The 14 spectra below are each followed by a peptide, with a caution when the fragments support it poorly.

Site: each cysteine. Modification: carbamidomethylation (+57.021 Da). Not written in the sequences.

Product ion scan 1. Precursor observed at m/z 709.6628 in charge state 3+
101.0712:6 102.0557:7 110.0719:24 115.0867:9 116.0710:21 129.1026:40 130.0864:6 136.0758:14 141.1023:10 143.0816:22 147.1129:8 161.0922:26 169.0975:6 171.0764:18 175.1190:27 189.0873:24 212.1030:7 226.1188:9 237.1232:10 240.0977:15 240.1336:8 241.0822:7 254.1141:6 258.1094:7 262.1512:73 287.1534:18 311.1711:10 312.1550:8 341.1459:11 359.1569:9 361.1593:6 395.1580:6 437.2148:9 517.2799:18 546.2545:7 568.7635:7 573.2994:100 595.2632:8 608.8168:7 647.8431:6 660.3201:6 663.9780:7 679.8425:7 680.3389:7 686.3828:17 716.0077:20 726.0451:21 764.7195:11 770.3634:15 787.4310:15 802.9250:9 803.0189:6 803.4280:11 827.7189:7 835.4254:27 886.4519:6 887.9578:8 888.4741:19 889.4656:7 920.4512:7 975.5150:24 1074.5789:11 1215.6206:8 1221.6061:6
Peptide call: no confident match
Measured neutral mass: 2125.967 Da

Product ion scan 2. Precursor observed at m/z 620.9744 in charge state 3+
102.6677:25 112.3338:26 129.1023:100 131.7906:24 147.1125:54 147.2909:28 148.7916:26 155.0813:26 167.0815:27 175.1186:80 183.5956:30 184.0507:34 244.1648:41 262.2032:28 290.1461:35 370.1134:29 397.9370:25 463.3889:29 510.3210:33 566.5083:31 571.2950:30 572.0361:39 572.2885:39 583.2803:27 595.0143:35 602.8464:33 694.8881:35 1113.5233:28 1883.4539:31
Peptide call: unknown
Measured neutral mass: 1859.901 Da

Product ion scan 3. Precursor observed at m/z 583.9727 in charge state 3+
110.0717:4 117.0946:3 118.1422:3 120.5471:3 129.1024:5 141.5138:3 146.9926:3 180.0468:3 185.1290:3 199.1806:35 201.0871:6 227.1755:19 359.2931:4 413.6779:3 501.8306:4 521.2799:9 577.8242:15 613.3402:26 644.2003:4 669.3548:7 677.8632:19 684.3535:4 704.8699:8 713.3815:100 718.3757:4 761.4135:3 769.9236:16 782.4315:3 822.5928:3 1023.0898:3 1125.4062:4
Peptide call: unassigned
Measured neutral mass: 1748.896 Da

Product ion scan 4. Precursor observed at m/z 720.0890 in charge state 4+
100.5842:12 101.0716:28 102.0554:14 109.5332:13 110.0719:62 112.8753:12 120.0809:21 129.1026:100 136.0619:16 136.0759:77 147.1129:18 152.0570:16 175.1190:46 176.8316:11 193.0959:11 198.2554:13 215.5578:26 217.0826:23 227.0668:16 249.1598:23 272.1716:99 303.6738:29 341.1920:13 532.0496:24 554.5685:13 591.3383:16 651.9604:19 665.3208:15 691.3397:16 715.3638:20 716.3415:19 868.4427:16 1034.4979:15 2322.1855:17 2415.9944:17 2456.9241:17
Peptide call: not identified
Measured neutral mass: 2876.327 Da

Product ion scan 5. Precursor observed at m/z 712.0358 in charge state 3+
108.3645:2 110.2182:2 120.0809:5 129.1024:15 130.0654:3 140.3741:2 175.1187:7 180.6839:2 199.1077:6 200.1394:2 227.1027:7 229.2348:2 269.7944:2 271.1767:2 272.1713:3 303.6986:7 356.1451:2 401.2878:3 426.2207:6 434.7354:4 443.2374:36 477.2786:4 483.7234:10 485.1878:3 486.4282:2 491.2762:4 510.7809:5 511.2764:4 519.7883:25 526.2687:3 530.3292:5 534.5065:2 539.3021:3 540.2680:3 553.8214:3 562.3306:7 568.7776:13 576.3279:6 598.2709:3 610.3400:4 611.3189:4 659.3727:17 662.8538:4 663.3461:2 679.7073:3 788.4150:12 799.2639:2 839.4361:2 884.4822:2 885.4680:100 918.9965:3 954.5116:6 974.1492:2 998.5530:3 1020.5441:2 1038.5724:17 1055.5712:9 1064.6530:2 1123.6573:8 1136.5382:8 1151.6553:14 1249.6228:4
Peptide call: KAS[Phospho]SRLENLGIPEEELLR (prob. 85%); KASS[Phospho]RLENLGIPEEELLR (prob. 15%)
The fragments leave the site open.
Measured neutral mass: 2133.086 Da
Order not shown by the fragments: K1-A2, S4-N8
Fragment ions (best match): 175.12 (y1), 199.11 (internal PE-CO), 200.14 (b2), 227.10 (internal PE), 271.18 (y2-NH3), 356.15 (internal PEE), 401.29 (y3), 434.74 (b8-H3PO4^2), 443.24 (y7^2), 483.72 (b8^2), 485.19 (internal PEEE), 491.28 (b9-H3PO4^2), 519.79 (b10-H3PO4^2), 530.33 (y4), 540.27 (b9^2), 568.78 (b10^2), 576.33 (b11-H3PO4^2), 598.27 (internal PEEEL), 659.37 (y5), 788.42 (y6), 884.48 (y15^2), 885.47 (y7), 919.00 (y16-H3PO4^2), 954.51 (y17-H3PO4^2), 998.55 (y8), 1038.57 (b10-H3PO4), 1055.57 (y9), 1136.54 (b10), 1151.66 (b11-H3PO4), 1249.62 (b11)

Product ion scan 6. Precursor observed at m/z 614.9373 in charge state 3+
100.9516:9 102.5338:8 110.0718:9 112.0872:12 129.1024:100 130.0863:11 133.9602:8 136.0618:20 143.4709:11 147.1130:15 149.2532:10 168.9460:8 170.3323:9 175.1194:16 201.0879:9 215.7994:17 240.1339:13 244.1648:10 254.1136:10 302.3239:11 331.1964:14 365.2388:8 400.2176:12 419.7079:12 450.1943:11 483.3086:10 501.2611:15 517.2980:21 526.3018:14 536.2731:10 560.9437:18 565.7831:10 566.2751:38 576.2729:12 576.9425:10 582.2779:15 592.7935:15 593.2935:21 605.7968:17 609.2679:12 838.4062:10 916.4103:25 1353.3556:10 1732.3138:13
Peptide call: none found
Measured neutral mass: 1841.790 Da

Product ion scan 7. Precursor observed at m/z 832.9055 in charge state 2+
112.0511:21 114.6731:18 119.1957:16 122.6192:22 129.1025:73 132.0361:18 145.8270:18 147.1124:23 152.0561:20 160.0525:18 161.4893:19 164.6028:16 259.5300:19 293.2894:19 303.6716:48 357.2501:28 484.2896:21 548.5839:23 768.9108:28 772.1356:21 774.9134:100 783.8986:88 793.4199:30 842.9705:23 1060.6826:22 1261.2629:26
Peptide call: no reliable match
Measured neutral mass: 1663.796 Da

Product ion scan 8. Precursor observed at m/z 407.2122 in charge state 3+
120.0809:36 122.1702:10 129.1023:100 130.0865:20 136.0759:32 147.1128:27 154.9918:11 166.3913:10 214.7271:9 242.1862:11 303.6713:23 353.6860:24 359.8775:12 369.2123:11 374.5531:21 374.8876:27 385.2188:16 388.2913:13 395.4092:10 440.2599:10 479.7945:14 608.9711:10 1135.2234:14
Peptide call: unknown
Measured neutral mass: 1218.615 Da

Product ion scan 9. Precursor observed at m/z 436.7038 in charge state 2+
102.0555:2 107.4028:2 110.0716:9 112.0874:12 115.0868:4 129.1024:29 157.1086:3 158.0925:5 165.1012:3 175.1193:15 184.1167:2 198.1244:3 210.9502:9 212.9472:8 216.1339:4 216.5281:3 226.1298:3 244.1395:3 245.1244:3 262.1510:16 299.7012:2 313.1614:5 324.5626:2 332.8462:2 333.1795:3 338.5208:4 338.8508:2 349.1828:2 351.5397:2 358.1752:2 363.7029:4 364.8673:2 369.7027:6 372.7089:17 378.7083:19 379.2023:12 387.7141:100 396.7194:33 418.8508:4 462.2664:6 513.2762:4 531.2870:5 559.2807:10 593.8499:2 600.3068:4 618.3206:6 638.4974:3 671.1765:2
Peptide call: RSS[Phospho]TVSR (prob. 50%); RSS[Phospho]LSSR (prob. 35%)
Another sequence also explains some of the peaks.
Measured neutral mass: 871.393 Da
Fragment ions (best match): 112.09 (R-NH3 immonium), 157.11 (y1-H2O), 158.09 (y1-NH3), 175.12 (y1), 226.13 (b2-H2O), 244.14 (b2), 245.12 (y2-NH3), 262.15 (y2), 313.16 (b3-H3PO4), 387.71 (p-H3PO4^2), 462.27 (y4), 513.28 (b5-H3PO4), 531.29 (y5-H3PO4), 600.31 (b6-H3PO4), 618.32 (y6-H3PO4)

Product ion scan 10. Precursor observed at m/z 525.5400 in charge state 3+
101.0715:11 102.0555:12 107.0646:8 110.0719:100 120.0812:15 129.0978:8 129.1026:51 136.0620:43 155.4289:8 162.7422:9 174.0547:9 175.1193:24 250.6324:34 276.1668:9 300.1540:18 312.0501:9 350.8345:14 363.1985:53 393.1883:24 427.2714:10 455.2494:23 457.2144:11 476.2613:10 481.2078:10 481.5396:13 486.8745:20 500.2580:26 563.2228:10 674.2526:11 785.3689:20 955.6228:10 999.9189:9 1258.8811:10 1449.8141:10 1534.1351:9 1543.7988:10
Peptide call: no confident match
Measured neutral mass: 1573.598 Da

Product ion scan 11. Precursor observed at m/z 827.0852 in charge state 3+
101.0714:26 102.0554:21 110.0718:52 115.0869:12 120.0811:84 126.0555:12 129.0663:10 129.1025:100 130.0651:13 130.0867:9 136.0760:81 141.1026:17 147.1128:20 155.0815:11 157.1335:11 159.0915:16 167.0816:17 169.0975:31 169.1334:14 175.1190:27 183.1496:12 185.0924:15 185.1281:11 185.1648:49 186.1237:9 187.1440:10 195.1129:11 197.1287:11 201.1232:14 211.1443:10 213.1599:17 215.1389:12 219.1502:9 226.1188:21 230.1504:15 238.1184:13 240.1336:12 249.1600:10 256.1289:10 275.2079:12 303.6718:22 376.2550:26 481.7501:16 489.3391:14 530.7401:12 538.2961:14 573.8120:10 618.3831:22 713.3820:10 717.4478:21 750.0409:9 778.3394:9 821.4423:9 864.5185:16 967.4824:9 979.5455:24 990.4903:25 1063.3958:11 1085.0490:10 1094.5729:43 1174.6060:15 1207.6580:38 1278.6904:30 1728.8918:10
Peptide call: LVSSES[Phospho]KNYIALDDFVEITKK (prob. 35%); LVSS[Phospho]ESKNYIALDDFVEITKK (prob. 35%); LVS[Phospho]SESKNYIALDDFVEITKK (prob. 30%)
The fragments leave the site open.
Measured neutral mass: 2478.234 Da
Fragment ions (best match): 102.06 (E immonium), 120.08 (F immonium), 129.10 (y1-H2O), 130.09 (y1-NH3), 136.08 (Y immonium), 147.11 (y1), 157.13 (internal IA-CO), 185.13 (internal IA), 185.16 (a2), 187.14 (internal IT-CO), 197.13 (internal IT-H2O), 213.16 (b2), 215.14 (internal IT), 230.15 (internal TK), 275.21 (y2), 376.26 (y3), 489.34 (y4), 618.38 (y5), 713.38 (b7-H3PO4), 717.45 (y6), 864.52 (y7), 979.55 (y8), 990.49 (b9-H3PO4), 1085.05 (y19-H3PO4^2), 1094.57 (y9), 1174.61 (b11-H3PO4), 1207.66 (y10), 1278.69 (y11)

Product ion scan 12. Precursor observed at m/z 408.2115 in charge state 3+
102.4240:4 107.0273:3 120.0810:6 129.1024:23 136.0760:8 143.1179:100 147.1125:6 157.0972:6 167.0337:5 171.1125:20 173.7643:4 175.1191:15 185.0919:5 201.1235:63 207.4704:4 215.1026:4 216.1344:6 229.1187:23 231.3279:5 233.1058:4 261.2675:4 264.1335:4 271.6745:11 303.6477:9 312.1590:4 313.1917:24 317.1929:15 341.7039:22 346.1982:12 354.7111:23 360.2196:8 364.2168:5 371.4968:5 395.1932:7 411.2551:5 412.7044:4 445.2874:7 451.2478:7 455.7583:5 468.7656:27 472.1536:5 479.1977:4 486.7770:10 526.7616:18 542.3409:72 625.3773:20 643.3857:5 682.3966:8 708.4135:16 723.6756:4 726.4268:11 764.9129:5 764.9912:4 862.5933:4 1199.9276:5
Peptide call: AVDITT[Phospho]PKAAR (prob. 95%)
Measured neutral mass: 1221.613 Da
Order not shown by the fragments: A1-V2, D3-I4, T5-T6
Fragment ions: 143.12 (a2), 171.11 (b2), 175.12 (y1), 201.12 (internal DI-CO), 215.10 (internal VD), 229.12 (internal DI), 271.67 (y5^2), 313.19 (y6-H3PO4^2), 317.19 (y3), 412.70 (y7^2), 445.29 (y4), 526.76 (y9^2), 542.34 (y5), 625.38 (y6-H3PO4), 726.43 (y7-H3PO4)

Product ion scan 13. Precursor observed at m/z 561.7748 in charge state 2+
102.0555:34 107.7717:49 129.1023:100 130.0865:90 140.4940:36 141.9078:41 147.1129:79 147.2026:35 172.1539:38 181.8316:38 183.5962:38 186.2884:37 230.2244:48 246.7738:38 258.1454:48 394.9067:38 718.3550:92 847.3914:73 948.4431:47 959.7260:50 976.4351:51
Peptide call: not identified
Measured neutral mass: 1121.535 Da

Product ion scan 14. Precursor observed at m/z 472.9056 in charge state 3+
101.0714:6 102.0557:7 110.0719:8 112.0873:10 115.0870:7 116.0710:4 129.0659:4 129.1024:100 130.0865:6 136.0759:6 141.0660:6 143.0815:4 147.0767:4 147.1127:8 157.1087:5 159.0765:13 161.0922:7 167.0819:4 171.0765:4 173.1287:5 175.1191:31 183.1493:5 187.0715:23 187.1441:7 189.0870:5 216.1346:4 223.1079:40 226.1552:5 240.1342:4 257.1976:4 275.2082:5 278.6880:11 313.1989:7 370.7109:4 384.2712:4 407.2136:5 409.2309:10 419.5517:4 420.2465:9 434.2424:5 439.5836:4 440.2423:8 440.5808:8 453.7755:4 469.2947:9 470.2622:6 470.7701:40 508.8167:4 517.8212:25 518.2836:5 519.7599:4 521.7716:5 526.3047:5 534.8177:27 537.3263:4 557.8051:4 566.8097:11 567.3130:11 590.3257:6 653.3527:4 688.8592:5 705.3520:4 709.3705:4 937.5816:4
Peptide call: SYKTVDS[Phospho]PKRR (prob. 99%)
Measured neutral mass: 1415.695 Da
Order not shown by the fragments: S1-K3, T4-S7, P8-R10
Fragment ions: 112.09 (R-NH3 immonium), 136.08 (Y immonium), 157.11 (y1-H2O), 175.12 (y1), 223.11 (a2), 278.69 (y4^2), 313.20 (y5-H3PO4^2), 370.71 (y6-H3PO4^2), 420.25 (y7-H3PO4^2), 440.24 (p-H3PO4^3), 440.58 (p-H3PO4^3 M+1), 470.77 (y8-H3PO4^2), 519.76 (y8^2), 534.82 (y9-H3PO4^2), 705.35 (y5-H2O)

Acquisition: The origin of the sample is Homo sapiens. Acquired on Q Exactive HF.